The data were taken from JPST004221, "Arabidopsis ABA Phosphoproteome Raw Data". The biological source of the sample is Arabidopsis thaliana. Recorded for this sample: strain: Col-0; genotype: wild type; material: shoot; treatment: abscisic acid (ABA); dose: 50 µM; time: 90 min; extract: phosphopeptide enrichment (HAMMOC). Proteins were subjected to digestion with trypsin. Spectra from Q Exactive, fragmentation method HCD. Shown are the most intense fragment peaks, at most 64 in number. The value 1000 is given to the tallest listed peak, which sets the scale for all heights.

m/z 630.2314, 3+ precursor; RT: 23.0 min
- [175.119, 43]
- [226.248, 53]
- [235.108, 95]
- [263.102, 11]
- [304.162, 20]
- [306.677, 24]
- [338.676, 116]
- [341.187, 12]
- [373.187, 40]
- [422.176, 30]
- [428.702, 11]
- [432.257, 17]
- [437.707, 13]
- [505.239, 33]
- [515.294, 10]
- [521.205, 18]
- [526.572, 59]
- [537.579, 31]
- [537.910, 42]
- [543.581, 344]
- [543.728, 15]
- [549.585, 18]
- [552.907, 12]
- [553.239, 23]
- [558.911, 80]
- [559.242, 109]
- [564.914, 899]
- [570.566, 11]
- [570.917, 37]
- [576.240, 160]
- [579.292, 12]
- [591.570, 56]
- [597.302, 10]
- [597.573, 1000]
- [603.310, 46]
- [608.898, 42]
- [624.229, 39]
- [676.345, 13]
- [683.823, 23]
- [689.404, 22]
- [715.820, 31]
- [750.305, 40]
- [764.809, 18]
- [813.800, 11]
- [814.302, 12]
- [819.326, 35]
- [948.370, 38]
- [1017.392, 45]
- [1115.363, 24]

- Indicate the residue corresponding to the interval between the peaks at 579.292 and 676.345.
  A gap of 97.053 fits proline (P), residue mass 97.053.

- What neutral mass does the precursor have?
  Computed: 1887.672 Da. Method: (m/z − 1.00728) × 3.

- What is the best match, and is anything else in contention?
  DFSREDS[Phospho]ES[Phospho]PM[Oxidation]KER [0.99]

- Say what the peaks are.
  597.573 [precursor-H3PO4+++], 338.676 [y5++], 235.108 [a2], 175.119 [y1], 608.898 [precursor-CH4SO+++], 750.305 [b6], 373.187 [y6-H3PO4++], 624.229 [precursor-H2O+++], 948.370 [b8-H3PO4], 819.326 [b7-H3PO4], 422.176 [y6++], 306.677 [y5-CH4SO++], 1115.363 [b9-H3PO4], 304.162 [y2], 521.205 [y8-H3PO4++], 764.809 [y12-H3PO4++], 432.257 [y3], 437.707 [y7-H3PO4++], 676.345 [y5], 814.302 [y12++ isotope], 579.292 [y4], 263.102 [b2], 813.800 [y12++], 515.294 [y4-CH4SO]

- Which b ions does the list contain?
  b2 and b6.

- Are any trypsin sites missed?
  Cleavage was missed after R4 and K12, for a total of 2.